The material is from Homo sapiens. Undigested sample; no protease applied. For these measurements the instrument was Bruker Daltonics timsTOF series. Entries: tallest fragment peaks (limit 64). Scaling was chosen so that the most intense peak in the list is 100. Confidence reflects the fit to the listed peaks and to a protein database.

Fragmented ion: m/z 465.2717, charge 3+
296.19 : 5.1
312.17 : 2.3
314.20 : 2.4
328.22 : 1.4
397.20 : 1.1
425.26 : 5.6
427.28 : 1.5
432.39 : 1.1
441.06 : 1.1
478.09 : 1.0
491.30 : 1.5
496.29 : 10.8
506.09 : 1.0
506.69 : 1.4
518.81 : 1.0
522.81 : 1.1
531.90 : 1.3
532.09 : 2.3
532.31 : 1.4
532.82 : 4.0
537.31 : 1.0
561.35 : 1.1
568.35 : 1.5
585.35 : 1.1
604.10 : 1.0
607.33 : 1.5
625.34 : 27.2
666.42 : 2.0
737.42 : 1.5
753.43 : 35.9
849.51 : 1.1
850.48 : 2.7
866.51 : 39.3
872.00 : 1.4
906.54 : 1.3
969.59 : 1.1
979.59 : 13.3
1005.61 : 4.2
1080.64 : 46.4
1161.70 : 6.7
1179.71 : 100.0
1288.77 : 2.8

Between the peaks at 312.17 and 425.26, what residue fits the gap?
The difference is 113.09, which corresponds to leucine or isoleucine (L/I), residue mass 113.08.

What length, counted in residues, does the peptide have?
Residues: 12.

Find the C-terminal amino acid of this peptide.
R = arginine.

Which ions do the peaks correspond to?
312.17 [y(2) +HR], 425.26 [y(3) +I], 496.29 [y(4) +A], 625.34 [y(5) +E], 753.43 [y(6) +K], 866.51 [y(7) +L], 979.59 [y(8) +L], 1080.64 [y(9) +T], 1179.71 [y(10) +V], 607.33 [y(5)-H2O], 532.31 [y(9)-NH3²⁺], 1161.70 [y(10)-H2O], 397.20 [b(4)-H2O], 532.82 [b(10)-H2O²⁺], 328.22 [internal TLL], 427.28 [internal VTLL]

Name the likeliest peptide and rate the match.
DVVTLLKEAIHR (99%)

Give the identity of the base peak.
For m/z 1179.71, the assignment is y(10): the last 10 residues (VTLLKEAIHR), charge 1+.

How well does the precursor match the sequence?
Against the calculated m/z of 465.2769, the error is -11.2 ppm.

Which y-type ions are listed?
y2, y3, y4, y5, y6, y7, y8, y9 and y10.

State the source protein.
Hexokinase-2 (HK2, P52789), residues 632 to 643.